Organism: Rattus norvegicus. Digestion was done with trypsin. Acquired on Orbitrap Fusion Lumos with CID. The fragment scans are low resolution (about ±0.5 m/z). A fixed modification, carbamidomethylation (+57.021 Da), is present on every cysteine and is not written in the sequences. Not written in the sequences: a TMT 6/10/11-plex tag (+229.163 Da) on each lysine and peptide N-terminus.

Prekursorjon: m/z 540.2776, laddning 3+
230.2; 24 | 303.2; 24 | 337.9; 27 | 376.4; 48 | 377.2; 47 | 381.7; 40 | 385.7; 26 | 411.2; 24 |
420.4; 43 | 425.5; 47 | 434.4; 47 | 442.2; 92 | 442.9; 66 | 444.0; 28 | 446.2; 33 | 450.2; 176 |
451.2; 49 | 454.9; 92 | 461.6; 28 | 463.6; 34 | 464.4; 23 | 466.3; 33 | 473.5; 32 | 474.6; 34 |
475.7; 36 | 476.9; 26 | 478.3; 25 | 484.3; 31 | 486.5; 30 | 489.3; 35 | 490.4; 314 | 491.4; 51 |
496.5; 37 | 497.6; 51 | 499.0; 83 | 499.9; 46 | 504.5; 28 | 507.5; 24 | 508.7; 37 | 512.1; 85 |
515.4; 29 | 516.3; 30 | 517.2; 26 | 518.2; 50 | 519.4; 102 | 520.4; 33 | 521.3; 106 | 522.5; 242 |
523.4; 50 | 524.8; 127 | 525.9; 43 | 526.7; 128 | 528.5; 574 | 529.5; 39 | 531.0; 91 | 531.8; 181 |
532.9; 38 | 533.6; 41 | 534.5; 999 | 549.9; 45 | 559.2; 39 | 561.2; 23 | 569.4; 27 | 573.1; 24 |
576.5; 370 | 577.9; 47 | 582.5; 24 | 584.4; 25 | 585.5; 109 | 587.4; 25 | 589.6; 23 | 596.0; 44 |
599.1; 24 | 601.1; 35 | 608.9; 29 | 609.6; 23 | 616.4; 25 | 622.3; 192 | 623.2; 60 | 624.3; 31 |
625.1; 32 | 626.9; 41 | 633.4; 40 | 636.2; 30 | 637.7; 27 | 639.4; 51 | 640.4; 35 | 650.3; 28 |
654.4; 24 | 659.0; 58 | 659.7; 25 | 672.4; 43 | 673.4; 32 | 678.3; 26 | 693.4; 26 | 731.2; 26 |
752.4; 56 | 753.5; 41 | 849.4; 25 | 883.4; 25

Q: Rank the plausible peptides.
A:
1. MMFLSSATAFQR | 0.95

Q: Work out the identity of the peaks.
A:
precursor-H2O+++ 534.5
b9-H2O++ 576.5
b7-H2O++ or y9++ 490.4
y5 622.3
y3 450.2
b9++ 585.5
y4 521.3
b6-H2O++ 454.9
y5 M+1 623.2
b4 752.4
b3 639.4
y3 M+1 451.2
y6 693.4
y2 303.2

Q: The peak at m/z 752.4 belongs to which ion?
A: m/z: 752.4 | Ion: b4 | Description: the first 4 residues (MMFL), charge 1+

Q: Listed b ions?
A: b3, b4 and b9.